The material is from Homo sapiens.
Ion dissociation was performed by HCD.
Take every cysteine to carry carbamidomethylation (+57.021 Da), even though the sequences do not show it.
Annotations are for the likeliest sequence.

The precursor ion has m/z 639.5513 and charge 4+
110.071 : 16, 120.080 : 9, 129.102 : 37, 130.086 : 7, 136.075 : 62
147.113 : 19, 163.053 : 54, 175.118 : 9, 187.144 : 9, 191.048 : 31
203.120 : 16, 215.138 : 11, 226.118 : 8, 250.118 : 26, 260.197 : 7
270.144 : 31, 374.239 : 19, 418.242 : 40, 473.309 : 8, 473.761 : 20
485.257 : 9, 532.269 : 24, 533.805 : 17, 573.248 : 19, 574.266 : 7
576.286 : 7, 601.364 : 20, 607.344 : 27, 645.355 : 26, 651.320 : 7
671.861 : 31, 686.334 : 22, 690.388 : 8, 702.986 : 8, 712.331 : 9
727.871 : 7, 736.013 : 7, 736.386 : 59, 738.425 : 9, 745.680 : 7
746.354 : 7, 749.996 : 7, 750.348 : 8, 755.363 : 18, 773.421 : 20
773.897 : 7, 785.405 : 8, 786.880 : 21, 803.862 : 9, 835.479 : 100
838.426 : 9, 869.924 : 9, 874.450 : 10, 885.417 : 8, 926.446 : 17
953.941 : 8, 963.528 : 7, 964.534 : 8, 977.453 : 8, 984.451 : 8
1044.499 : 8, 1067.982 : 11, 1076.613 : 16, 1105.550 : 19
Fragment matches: 147.11 = y1, 260.20 = y2, 374.24 = y3, 473.31 = y4, 601.36 = y5, 738.43 = y6, 835.48 = y7, 418.24 = y7++, 963.53 = y8, 1076.61 = y9, 607.34 = y10++, 671.86 = y11++, 736.39 = y12++, 129.10 = y1-H2O, 130.09 = y1-NH3, 473.76 = y8-NH3++, 727.87 = y12-NH3++, 226.12 = int. QP, 576.29 = int. PHQVN, 110.07 = H immonium, 136.08 = Y immonium, 964.53 = y8 isotope
Candidate sequences:
* [Acetyl]-LTCMVNYCEEHLQPHQVNIK, 99%
Chemical formula: C109H171N31O34S3
Calculated mass: 2554.1767 Da
Mass error: -0.2 ppm
Backbone bonds with an ion: 12 of 19
Residues whose order the peaks leave open: L1-C8